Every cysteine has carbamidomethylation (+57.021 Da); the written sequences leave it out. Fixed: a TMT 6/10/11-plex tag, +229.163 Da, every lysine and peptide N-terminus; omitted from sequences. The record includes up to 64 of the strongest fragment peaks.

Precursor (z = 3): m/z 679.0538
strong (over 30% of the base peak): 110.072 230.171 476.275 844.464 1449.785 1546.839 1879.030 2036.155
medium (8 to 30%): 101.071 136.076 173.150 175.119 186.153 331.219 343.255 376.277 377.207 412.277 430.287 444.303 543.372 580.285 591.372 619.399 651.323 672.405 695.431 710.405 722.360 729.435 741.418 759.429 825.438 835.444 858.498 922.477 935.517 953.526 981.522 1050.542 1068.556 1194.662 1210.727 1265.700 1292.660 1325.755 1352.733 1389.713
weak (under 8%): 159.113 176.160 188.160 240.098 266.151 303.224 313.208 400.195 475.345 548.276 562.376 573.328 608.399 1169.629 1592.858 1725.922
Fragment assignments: y1 at 376.277 | y4 at 710.405 | y5 at 825.438 | b1 at 331.219 | b2 at 444.303 | b3 at 591.372 | b6 at 1210.727 | b7 at 1325.755 | y10-NH3 2+ at 844.464 | a1 at 303.224 | Imm-Y at 136.076 | cleaved tag at 230.171
Sequence: TIFFKDDGNYK, confident
Mods: only the fixed ones
Calculated monoisotopic mass: 2034.1395 Da
Matched intensity: 27%
Bond coverage: 6 of 10
Protein's organism: Aequorea victoria
Order not shown by the fragments: F4-D6, G8-Y10

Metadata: Organism: Homo sapiens. Sample conditions: strain: iPSC line with NKX2-1 GFP and SFTPC tdTomato reporters; material: iPSC-derived alveolar epithelial type 2 cells; genotype: doxycycline-inducible KRAS G12D in AAVS1; extract: whole proteome; tmt mix: doxycycline vs vehicle. Protease: trypsin. Spectra were acquired on Q Exactive HF-X. The software merged each recognised isotope cluster into one peak at charge 1.